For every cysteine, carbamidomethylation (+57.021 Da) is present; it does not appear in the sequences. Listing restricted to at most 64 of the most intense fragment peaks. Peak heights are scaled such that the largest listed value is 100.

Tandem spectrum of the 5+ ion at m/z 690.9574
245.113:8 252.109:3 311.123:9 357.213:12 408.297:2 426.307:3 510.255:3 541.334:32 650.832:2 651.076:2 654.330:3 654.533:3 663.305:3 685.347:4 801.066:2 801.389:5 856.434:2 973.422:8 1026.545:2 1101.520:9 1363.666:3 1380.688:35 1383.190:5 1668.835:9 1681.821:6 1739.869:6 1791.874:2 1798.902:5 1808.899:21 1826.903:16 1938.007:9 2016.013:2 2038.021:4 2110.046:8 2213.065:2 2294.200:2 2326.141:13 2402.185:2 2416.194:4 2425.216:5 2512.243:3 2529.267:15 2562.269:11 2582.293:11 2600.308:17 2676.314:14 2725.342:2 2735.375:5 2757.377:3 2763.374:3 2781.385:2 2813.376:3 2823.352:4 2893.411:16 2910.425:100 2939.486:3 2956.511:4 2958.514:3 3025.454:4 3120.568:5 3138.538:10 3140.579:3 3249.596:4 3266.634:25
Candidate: AIKLDPHNHVLYSNRSAAYAKKGDYQKAYE
P(correct): 99%
Molecular formula: C155H236N44O46 | Mass error: +0.7 ppm | Share of listed intensity explained: 53% | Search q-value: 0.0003 | From protein: Stress-induced-phosphoprotein 1 (STIP1, P31948) | Position in protein: 30-59
Identified fragments:
245.113 8 n/a
252.109 3 int HN
311.123 9 y2
357.213 12 int KLD
408.297 2 b4-H2O
426.307 3 b4
510.255 3 y4
541.334 32 b5
650.832 2 y11^2+
651.076 2 n/a
654.330 3 n/a
654.533 3 n/a
663.305 3 n/a
685.347 4 n/a
801.066 2 n/a
801.389 5 n/a
856.434 2 n/a
973.422 8 y8
1026.545 2 b9
1101.520 9 y9
1363.666 3 n/a
1380.688 35 n/a
1383.190 5 n/a
1668.835 9 n/a
1681.821 6 n/a
1739.869 6 n/a
1791.874 2 n/a
1798.902 5 n/a
1808.899 21 n/a
1826.903 16 n/a
1938.007 9 n/a
2016.013 2 n/a
2038.021 4 n/a
2110.046 8 n/a
2213.065 2 y19
2294.200 2 n/a
2326.141 13 y20
2402.185 2 n/a
2416.194 4 n/a
2425.216 5 y21
2512.243 3 n/a
2529.267 15 n/a
2562.269 11 y22
2582.293 11 n/a
2600.308 17 n/a
2676.314 14 y23
2725.342 2 n/a
2735.375 5 n/a
2757.377 3 n/a
2763.374 3 n/a
2781.385 2 n/a
2813.376 3 y24
2823.352 4 n/a
2893.411 16 y25-NH3
2910.425 100 y25
2939.486 3 n/a
2956.511 4 n/a
2958.514 3 n/a
3025.454 4 y26
3120.568 5 n/a
3138.538 10 y27
3140.579 3 n/a
3249.596 4 y28-NH3
3266.634 25 y28

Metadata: The sample material stems from Homo sapiens. Affinity- and ion-exchange-purified Sgk3 was reduced, alkylated with iodoacetamide, digested with GluC in urea/ammonium bicarbonate, and desalted on C18 stagetips. Nano-LC on a C18 column with a 60 min gradient, then data-dependent HCD on a Q Exactive HF or HF-X. Recorded for this sample: strain: HEK 293T cells (expression host); material: purified recombinant Sgk3 protein; extract: GluC digest. enzyme=Glu-C. Processing: isotope clusters collapsed and converted to charge 1; other peaks left as measured.